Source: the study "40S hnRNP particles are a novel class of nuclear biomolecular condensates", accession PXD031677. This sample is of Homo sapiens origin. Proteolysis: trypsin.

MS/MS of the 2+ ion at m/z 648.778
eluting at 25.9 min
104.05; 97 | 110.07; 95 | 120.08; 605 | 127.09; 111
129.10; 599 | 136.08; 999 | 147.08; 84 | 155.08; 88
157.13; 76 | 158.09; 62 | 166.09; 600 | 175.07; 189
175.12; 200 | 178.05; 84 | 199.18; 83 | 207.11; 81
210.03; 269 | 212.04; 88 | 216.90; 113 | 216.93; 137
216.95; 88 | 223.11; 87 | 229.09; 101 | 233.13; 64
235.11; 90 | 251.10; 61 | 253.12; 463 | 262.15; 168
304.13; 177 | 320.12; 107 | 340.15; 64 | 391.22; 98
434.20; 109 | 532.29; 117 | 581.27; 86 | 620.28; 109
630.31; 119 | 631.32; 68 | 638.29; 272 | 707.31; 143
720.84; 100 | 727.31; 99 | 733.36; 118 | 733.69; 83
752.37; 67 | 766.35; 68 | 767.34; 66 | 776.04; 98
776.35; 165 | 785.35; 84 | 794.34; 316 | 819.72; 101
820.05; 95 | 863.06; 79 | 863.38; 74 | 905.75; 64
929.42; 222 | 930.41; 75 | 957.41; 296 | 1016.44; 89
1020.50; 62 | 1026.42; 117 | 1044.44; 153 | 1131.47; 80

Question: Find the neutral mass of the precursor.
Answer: In daltons, 1295.541, from (m/z − 1.00728) × 2.

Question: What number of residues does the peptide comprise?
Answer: Residue count: 11.

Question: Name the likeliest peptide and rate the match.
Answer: GRENYSSYSSF
Chance of being right: 99%
Other contenders: n/a

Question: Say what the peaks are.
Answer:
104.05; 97 [?] | 110.07; 95 [?] | 120.08; 605 [immonium F] | 127.09; 111 [?]
129.10; 599 [?] | 136.08; 999 [immonium Y] | 147.08; 84 [int. SS-CO] | 155.08; 88 [?]
157.13; 76 [?] | 158.09; 62 [?] | 166.09; 600 [y(1)] | 175.07; 189 [int. SS]
175.12; 200 [?] | 178.05; 84 [?] | 199.18; 83 [?] | 207.11; 81 [?]
210.03; 269 [?] | 212.04; 88 [?] | 216.90; 113 [?] | 216.93; 137 [?]
216.95; 88 [?] | 223.11; 87 [int. YS-CO] | 229.09; 101 [?] | 233.13; 64 [?]
235.11; 90 [y(2)-H2O] | 251.10; 61 [int. YS] | 253.12; 463 [y(2)] | 262.15; 168 [?]
304.13; 177 [?] | 320.12; 107 [?] | 340.15; 64 [y(3)] | 391.22; 98 [?]
434.20; 109 [?] | 532.29; 117 [?] | 581.27; 86 [?] | 620.28; 109 [b(5)]
630.31; 119 [?] | 631.32; 68 [?] | 638.29; 272 [?] | 707.31; 143 [b(6)]
720.84; 100 [?] | 727.31; 99 [?] | 733.36; 118 [?] | 733.69; 83 [?]
752.37; 67 [?] | 766.35; 68 [a(7)] | 767.34; 66 [?] | 776.04; 98 [?]
776.35; 165 [?] | 785.35; 84 [?] | 794.34; 316 [b(7)] | 819.72; 101 [?]
820.05; 95 [?] | 863.06; 79 [?] | 863.38; 74 [?] | 905.75; 64 [?]
929.42; 222 [a(8)] | 930.41; 75 [?] | 957.41; 296 [b(8)] | 1016.44; 89 [a(9)]
1020.50; 62 [?] | 1026.42; 117 [b(9)-H2O] | 1044.44; 153 [b(9)] | 1131.47; 80 [b(10)]

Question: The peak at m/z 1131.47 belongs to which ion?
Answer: The peak at m/z 1131.47 is b(10): the first 10 residues (GRENYSSYSS), charge 1+.